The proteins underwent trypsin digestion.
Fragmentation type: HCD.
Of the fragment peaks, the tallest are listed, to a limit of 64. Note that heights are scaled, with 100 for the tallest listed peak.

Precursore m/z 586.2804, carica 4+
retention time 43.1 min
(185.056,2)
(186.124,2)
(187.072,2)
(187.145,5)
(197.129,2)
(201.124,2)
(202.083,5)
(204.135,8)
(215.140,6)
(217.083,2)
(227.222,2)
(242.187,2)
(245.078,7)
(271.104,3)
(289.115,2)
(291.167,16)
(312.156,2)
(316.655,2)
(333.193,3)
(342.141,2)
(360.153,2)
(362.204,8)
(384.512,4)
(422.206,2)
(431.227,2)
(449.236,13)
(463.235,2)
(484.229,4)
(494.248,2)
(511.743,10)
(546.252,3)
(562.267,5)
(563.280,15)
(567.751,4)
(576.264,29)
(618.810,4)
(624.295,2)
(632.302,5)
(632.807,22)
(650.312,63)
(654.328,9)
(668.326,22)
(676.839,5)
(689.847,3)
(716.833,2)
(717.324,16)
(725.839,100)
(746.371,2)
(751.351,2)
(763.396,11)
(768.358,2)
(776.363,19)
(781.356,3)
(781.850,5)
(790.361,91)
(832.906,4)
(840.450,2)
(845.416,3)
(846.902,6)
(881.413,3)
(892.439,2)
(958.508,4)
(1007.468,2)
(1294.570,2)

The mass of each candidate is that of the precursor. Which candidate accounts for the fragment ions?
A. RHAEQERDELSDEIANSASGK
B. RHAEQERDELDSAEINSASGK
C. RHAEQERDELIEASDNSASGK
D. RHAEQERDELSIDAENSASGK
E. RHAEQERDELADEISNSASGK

E
Totals of matched b and y ions: 12 for A, 12 for B, 13 for C, 12 for D and 21 for E.

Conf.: 99%
Annotated peaks: 186.124 = y2-H2O, 187.072 = int. AD, 201.124 = int. IS, 202.083 = int. SN, 204.135 = y2, 217.083 = int. DE-CO, 245.078 = int. DE, 271.104 = int. SNS-H2O, 289.115 = int. SNS, 291.167 = y3, 316.655 = y7-H2O^2+, 360.153 = int. SNSA, 362.204 = y4, 384.512 = b9^3+, 422.206 = b10^3+, 431.227 = y5-H2O, 449.236 = y5, 484.229 = b12^3+, 494.248 = b4, 511.743 = b8^2+, 546.252 = y6-NH3, 563.280 = y6, 567.751 = b9-NH3^2+, 576.264 = b9^2+, 624.295 = b10-NH3^2+, 632.302 = y7-H2O, 632.807 = b10^2+, 650.312 = y7, 668.326 = b11^2+, 716.833 = b12-H2O^2+, 717.324 = b12-NH3^2+, 725.839 = b12^2+, 746.371 = y8-NH3, 751.351 = b6, 763.396 = y8, 781.356 = b13-H2O^2+, 781.850 = b13-NH3^2+, 790.361 = b13^2+, 846.902 = b14^2+, 881.413 = b15-H2O^2+, 892.439 = y9, 1007.468 = y10